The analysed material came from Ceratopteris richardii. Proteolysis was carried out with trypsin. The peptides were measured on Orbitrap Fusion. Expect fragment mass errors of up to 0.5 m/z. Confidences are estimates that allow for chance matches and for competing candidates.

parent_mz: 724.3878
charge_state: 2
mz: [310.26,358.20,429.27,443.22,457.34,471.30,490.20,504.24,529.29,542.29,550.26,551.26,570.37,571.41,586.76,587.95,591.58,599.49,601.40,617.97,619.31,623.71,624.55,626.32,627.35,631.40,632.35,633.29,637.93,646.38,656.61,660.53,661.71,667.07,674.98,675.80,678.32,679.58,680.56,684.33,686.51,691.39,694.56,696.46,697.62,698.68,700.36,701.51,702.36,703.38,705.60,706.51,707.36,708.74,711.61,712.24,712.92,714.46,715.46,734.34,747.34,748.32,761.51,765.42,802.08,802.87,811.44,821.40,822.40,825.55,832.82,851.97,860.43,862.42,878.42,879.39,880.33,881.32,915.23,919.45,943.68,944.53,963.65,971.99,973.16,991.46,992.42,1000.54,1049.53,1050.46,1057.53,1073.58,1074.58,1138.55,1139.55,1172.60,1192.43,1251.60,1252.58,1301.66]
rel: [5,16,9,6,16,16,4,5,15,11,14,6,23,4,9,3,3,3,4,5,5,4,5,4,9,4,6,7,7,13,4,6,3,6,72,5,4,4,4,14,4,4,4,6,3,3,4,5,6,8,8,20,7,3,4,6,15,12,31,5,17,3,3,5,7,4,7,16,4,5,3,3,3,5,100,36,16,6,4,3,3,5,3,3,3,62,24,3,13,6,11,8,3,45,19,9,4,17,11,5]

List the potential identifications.
VPLFIGSTEEVEK (confident, 99%)

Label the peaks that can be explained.
y(8) = 878.42 | y(12)++ = 674.98 | y(9) = 991.46 | y(10) = 1138.55 | y(8) 13C = 879.39 | parent-H2O++ = 715.46 | y(9) 13C = 992.42 | b(5) = 570.37 | y(10) 13C = 1139.55 | y(11) = 1251.60 | y(7) = 821.40 | b(4) = 457.34 | y(3)-NH3 = 358.20 | b(7) = 714.46 | a(5) = 542.29 | y(11) 13C = 1252.58 | a(4) = 429.27 | b(6) = 627.35 | b(11) = 1172.60 | b(10) = 1073.58 | y(5) = 633.29 | b(7)-H2O = 696.46 | b(12) = 1301.66 | y(6) = 734.34 | y(4) = 504.24 | b(3) = 310.26 | b(9) = 944.53 | y(7) 13C = 822.40 | b(5) 13C = 571.41 | b(7)-H2O 13C = 697.62 | b(10) 13C = 1074.58 | y(8)-H2O = 860.43

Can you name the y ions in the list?
y4, y5, y6, y7, y8, y9, y10, y11 and y12.

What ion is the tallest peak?
The ion at m/z 878.42 is y(8), corresponding to the last 8 residues (GSTEEVEK), charge 1+.

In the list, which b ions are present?
b3, b4, b5, b6, b7, b9, b10, b11 and b12.